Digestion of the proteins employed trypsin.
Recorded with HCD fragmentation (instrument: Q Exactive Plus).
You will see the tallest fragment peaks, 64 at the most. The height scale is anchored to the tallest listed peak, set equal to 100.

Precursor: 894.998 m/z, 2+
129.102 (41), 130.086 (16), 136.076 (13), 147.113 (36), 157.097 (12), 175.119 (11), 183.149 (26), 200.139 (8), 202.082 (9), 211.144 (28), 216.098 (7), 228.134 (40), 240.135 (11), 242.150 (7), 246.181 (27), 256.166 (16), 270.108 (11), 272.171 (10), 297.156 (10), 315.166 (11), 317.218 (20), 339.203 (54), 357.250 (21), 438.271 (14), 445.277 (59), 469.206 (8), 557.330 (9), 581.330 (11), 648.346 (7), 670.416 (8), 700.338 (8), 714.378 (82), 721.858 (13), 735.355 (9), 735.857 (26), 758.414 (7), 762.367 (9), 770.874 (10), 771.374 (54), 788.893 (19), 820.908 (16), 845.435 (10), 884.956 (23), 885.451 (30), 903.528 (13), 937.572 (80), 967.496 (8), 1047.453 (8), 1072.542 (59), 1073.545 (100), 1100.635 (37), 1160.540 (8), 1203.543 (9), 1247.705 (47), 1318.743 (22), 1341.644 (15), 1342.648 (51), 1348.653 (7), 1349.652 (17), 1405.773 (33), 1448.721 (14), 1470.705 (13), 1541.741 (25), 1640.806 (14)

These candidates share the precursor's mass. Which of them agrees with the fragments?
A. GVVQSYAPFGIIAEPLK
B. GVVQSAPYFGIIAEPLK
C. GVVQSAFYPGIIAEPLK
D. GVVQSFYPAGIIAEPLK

C: GVVQSAFYPGIIAEPLK.

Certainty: 99%
Peaks accounted for: 129.102 -> a2, 130.086 -> y1-17, 136.076 -> Imm-Y, 147.113 -> y1, 157.097 -> b2, 256.166 -> b3, 297.156 -> VQS-18 internal, 315.166 -> VQS internal, 357.250 -> y3, 469.206 -> SAFY internal, 557.330 -> y5, 581.330 -> PGIIAE internal, 670.416 -> y6, 758.414 -> y14-18^2, 937.572 -> y9, 1100.635 -> y10, 1247.705 -> y11, 1318.743 -> y12, 1405.773 -> y13